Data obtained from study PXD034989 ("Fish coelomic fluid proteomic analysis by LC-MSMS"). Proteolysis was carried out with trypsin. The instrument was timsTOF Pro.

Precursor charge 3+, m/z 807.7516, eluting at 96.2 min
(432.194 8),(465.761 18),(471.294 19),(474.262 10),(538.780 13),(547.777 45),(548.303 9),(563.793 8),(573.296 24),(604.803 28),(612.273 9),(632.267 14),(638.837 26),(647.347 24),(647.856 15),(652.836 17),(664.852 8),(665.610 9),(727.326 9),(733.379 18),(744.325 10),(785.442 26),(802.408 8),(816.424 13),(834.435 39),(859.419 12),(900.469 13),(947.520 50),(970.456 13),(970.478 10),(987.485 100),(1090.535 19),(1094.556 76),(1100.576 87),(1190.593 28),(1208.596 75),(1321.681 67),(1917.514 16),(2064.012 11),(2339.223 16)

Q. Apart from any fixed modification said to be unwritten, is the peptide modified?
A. The answer is yes: oxidation on M10.

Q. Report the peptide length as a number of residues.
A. The peptide has 21 residues.

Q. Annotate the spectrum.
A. 471.294 y4, 785.442 y6 +WQ, 900.469 y7 +D, 987.485 y8 +S, 1100.576 y9 +L, 733.379 b7, 834.435 b8 +T, 947.520 b9 +I, 474.262 b9(2+), 1094.556 b10 +M[+15.9949], 547.777 b10(2+), 1208.596 b11 +N, 604.803 b11(2+), 1321.681 b12 +I, 970.456 y8-17, 816.424 b8-18, 538.780 b10-18(2+), 1190.593 b11-18, 652.836 b12-17(2+)

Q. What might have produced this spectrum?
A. KGITDFATIM[+15.9949]NILSDWQNLPK, probability 0.99

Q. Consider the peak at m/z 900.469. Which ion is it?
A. The m/z 900.469 peak is y7, meaning the last 7 residues (DWQNLPK), charge 1+.

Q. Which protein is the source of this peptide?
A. LOW QUALITY PROTEIN: vitellogenin 3, phosvitinless (vtg3, A0A9Q9YLM5, Cyprinus carpio), residues 704 to 724 (not unique: other genes encoding it, 16).

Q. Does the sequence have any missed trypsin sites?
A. Number missed: 1, directly after K1.

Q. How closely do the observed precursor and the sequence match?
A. The mass error is -3.3 ppm, as the calculated m/z is 807.7543.